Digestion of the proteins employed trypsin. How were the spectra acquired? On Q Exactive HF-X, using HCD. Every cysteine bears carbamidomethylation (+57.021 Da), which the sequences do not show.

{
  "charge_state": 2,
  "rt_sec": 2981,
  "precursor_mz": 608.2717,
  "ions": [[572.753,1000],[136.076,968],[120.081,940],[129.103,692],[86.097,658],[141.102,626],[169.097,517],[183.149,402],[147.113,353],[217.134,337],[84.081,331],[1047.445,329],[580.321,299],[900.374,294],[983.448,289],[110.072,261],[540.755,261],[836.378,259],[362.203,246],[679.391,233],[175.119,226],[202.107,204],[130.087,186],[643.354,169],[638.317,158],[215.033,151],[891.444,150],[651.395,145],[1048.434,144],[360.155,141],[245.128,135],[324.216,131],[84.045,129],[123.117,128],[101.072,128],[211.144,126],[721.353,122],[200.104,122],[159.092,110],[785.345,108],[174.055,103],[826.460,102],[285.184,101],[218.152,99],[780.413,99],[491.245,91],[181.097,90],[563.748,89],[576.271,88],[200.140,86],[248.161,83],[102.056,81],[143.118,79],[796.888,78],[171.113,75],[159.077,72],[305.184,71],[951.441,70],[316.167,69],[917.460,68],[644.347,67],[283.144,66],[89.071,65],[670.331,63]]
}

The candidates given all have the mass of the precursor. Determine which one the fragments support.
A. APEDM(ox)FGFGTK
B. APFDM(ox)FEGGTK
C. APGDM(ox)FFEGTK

B; APFDM(ox)FEGGTK.

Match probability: 0.99
Assignments: {"y1": 147.113, "y2": 248.161, "y3": 305.184, "y4": 362.203, "y5": 491.245, "y6": 638.317, "y7": 785.345, "y8": 900.374, "y9": 1047.445, "y10²⁺": 572.753, "b2": 169.097, "b3": 316.167, "y1-H2O": 129.103, "y1-NH3": 130.087, "y7-CH4SO": 721.353, "y8-CH4SO": 836.378, "y9-CH4SO": 983.448, "y10-CH4SO²⁺": 540.755, "y10-H2O²⁺": 563.748, "a2": 141.102, "precursor-CH4SO²⁺": 576.271, "internal PFD": 360.155, "imm. E-H2O": 84.045, "imm. K-NH3": 84.081, "imm. E": 102.056, "imm. F": 120.081}